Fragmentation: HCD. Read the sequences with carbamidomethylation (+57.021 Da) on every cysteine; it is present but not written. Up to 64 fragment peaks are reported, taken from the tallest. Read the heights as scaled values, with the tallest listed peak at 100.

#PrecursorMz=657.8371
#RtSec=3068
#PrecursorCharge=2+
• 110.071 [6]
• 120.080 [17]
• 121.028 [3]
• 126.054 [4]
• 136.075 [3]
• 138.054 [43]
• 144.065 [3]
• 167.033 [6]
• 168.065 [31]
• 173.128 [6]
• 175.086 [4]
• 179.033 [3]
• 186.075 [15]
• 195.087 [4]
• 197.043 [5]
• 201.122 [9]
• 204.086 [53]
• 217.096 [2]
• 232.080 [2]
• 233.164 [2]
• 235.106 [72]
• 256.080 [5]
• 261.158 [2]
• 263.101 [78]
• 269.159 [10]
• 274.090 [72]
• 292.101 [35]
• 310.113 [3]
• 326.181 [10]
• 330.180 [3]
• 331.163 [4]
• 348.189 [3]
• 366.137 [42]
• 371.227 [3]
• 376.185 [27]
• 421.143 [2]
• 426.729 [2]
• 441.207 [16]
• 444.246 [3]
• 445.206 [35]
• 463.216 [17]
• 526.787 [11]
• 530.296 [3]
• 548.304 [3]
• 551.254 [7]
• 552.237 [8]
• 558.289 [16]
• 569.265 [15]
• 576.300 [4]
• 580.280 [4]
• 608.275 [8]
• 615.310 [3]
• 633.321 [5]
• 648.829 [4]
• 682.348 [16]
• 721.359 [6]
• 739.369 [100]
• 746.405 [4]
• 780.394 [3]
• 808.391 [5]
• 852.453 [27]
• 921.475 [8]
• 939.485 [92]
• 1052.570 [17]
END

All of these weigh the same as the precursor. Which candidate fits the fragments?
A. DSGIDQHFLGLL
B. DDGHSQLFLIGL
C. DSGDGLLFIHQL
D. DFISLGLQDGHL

DFISLGLQDGHL, listed as D. The matched b and y ions number 0 for A, 0 for B, 0 for C and 17 for D.

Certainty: very strong, 99%
Ion assignments:
110.071 H immonium
120.080 F immonium
173.128 internal IS-CO
195.087 internal GH
201.122 internal IS
233.164 internal FI-CO
235.106 a2
261.158 internal FI
263.101 b2
269.159 y2
310.113 internal DGH
326.181 y3
348.189 a3
371.227 internal ISLG
376.185 b3
426.729 y8++
441.207 y4
445.206 b4-H2O
463.216 b4
526.787 y10++
548.304 a5
551.254 y5-H2O
552.237 y5-NH3
558.289 b5-H2O
569.265 y5
576.300 b5
615.310 b6-H2O
633.321 b6
648.829 p-H2O++
682.348 y6
721.359 y7-H2O
739.369 y7
746.405 b7
852.453 y8
921.475 y9-H2O
939.485 y9
1052.570 y10